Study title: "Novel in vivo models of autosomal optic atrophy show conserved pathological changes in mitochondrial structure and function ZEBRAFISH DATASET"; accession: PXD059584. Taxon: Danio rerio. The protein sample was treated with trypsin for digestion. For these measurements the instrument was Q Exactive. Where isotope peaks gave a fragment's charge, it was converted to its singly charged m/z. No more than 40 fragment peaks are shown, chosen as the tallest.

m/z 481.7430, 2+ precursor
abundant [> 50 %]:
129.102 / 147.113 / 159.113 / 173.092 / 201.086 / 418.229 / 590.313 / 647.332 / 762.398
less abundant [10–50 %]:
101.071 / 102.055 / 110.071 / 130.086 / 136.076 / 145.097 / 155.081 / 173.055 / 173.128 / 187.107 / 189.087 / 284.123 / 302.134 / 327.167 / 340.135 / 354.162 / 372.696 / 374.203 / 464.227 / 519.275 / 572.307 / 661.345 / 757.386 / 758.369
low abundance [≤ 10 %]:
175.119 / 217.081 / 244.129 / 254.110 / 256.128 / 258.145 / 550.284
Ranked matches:
1. AETAATPSSK [0.99]
PTMs: none | Calculated mass: 961.4716 Da | Precursor mass error: -0.2 ppm | Backbone bonds with an ion: 6 of 9 | Protein: H1.0 linker histone (h1-0, Q6NYV3) | Location: 2-11 | Taxon: Danio rerio | Precursor neutral mass: 961.471 Da | Stretches of unproven order: A1-E2, P7-S9
Fragment matches: 102.06 immonium E; 129.10 y1-H2O; 130.09 y1-NH3; 147.11 y1; 173.09 a2; 201.09 b2; 244.13 int. TAA; 284.12 b3-H2O; 302.13 b3; 372.70 y8-H2O^2; 418.23 y4; 519.28 y5; 572.31 y6-H2O; 590.31 y6; 661.35 y7; 762.40 y8